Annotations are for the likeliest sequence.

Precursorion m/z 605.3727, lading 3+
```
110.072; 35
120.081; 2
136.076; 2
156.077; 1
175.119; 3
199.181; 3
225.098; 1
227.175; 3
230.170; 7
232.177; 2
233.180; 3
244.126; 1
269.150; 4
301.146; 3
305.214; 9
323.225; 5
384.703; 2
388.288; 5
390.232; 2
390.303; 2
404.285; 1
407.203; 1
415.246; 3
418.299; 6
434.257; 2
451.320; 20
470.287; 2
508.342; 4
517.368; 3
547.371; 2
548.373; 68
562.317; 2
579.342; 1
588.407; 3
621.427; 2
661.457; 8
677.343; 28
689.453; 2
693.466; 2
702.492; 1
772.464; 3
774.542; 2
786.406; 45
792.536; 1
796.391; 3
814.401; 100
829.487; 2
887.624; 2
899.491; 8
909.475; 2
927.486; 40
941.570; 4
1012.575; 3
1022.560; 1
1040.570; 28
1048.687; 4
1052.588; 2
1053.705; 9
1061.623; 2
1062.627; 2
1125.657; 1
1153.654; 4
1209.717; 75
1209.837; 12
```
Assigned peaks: y1 +K[+304.2071] (451.320), y2 +P (548.373), y3 +I (661.457), y4 +I (774.542), y5 +L (887.624), b1 +[+304.2071]-E (434.257), b2 +Q (562.317), b3 +D (677.343), b4 +H (814.401), b5 +I (927.486), b6 +L (1040.570), b7 +I (1153.654), b4-H2O (796.391), b5-H2O (909.475), b6-H2O (1022.560), a4 (786.406), a5 (899.491), a6 (1012.575), a7 (1125.657), int. IL-CO (199.181), int. IL (227.175), imm H (110.072), cleaved tag (305.214)
Candidate: [+304.2071]-EQDHILIIPK[+304.2071] (confidence 0.99)
PTMs: a TMTpro tag on the N-terminus and a TMTpro tag on K10
Elemental formula: C71[13C]14H142N16[15N]4O22
Precursor error: +0.2 ppm
Explained intensity: 68%
Cleavages seen: 9 of 9
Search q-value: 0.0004
Neutral mass: 1813.096 Da

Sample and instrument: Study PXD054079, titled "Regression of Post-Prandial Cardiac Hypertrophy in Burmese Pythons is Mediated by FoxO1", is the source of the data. Sample: Python bivittatus. Sample details: material: heart ventricle tissue; mixed: pooled feeding timepoints (TMT multiplex). Protease for the digest: trypsin. Which instrument? Q Exactive HF-X. Charge deconvolution was applied to those fragments whose charge was readable.